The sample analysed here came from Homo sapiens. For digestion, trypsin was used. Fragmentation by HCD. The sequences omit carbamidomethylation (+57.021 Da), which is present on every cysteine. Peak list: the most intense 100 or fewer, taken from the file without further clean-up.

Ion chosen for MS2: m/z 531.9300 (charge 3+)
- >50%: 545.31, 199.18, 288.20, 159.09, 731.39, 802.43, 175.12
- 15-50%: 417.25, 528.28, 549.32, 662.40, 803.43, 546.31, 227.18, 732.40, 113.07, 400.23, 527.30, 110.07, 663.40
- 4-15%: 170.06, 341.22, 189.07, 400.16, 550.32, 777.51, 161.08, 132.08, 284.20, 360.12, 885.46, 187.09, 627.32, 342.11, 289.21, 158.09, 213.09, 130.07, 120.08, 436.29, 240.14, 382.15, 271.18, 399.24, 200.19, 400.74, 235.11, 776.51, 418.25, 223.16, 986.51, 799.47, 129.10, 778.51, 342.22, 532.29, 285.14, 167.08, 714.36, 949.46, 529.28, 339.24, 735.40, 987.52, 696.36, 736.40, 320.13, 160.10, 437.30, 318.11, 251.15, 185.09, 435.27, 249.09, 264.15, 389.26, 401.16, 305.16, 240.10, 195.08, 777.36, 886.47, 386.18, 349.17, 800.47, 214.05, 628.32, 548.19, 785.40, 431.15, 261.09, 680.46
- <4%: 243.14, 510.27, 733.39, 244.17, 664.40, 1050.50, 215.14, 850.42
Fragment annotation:
- 175.12: y1 +R
- 288.20: y2 +I
- 417.25: y3 +E
- 545.31: y4 +Q
- 731.39: y5 +W
- 802.43: y6 +A
- 949.46: y7 +M(+15.99)
- 1050.50: y8 +T
- 227.18: b2 +LL
- 284.20: b3 +G
- 158.09: y1-NH3
- 271.18: y2-NH3
- 399.24: y3-H2O
- 527.30: y4-H2O
- 528.28: y4-NH3
- 264.15: y4-H2O²⁺
- 714.36: y5-NH3
- 785.40: y6-NH3
- 885.46: y7-CH4SO
- 986.51: y8-CH4SO
- 627.32: b6-H2O
- 199.18: a2
- 161.08: int(GM-CO)
- 189.07: int(GM)
- 215.14: int(EI-CO)
- 243.14: int(EI)
- 249.09: int(TM(+15.99))
- 261.09: int(ME)
- 318.11: int(GME)
- 320.13: int(TM(+15.99)A)
- 159.09: Imm-W
- 160.10: Imm-W isotope
- 200.19: a2 isotope
- 289.21: y2 isotope
- 418.25: y3 isotope
- 529.28: y4-NH3 isotope
- 546.31: y4 isotope
- 628.32: b6-H2O isotope
- 732.40: y5 isotope
- 733.39: y5 2nd isotope
- 803.43: y6 isotope
- 886.47: y7-CH4SO isotope
- 987.52: y8-CH4SO isotope
Top candidate: LLGMETM(+15.99)AWQEIR
Assignment confidence: 90%
Theoretical neutral mass: 1592.7691 Da | Error: -0.6 ppm | Bond coverage: 10 of 12 | Measured neutral mass: 1592.768 Da